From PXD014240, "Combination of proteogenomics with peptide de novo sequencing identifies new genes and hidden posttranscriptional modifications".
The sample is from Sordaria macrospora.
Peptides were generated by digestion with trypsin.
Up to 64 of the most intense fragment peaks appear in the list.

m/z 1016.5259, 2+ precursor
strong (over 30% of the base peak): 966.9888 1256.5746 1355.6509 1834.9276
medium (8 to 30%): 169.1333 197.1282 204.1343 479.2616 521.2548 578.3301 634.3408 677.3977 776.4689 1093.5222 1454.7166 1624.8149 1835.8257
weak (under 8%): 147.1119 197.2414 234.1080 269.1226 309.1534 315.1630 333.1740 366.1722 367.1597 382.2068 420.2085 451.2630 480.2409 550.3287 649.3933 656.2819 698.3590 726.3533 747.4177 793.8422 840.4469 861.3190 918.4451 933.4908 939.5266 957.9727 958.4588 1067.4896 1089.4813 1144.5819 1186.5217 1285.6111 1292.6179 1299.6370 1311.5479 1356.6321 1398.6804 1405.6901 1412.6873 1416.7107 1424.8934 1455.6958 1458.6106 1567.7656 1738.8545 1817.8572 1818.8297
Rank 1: VPPNGLVVYC[+57.0215]GEILTSEGK
Estimated confidence: 99%
Other contenders: none in contention
PTMs: carbamidomethylation on C10
Chemical formula: C90H146N22O29S
Monoisotopic mass: 2031.0347 Da
Mass error: +1.3 ppm
Share of listed intensity explained: 69%
Bonds covered: 16 of 18
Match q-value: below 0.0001
Source protein: eRF1/Pelota-like N-terminal domain-containing protein (SMACR_08845, A0A8S8ZVL2)
Protein positions: 88-106
Order taken from the database: G5-L6, G11-E12
Assigned peaks:
* 147.1119 = y1
* 169.1333 = a2
* 197.1282 = b2
* 204.1343 = y2
* 269.1226 = PNG internal
* 309.1534 = PPN internal
* 315.1630 = y3-H2O
* 333.1740 = y3
* 382.2068 = PNGL internal
* 420.2085 = y4
* 479.2616 = PPNGL internal
* 521.2548 = y5
* 578.3301 = b6
* 634.3408 = y6
* 677.3977 = b7
* 747.4177 = y7
* 776.4689 = b8
* 933.4908 = y9
* 939.5266 = b9
* 957.9727 = y18-H2O++
* 966.9888 = y18++
* 1093.5222 = y10
* 1256.5746 = y11
* 1285.6111 = b12
* 1355.6509 = y12
* 1454.7166 = y13
* 1624.8149 = y15
* 1738.8545 = y16